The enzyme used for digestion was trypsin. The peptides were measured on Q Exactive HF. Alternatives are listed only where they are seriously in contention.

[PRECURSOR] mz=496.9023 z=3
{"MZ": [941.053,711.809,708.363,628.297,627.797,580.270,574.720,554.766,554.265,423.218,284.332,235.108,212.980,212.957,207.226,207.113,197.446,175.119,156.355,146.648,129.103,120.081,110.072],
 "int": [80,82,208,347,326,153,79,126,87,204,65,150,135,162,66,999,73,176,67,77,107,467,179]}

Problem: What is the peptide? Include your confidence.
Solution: SFFDFHKEFER - 99%

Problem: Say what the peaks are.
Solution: a2 207.113; immonium F 120.081; y9(2+) 13C 628.297; y9(2+) 627.797; y5 708.363; y6(2+) 423.218; immonium H 110.072; y1 175.119; y4 580.270; b2 235.108; y8(2+) 554.265

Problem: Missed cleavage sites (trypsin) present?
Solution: 1 in total, after K7.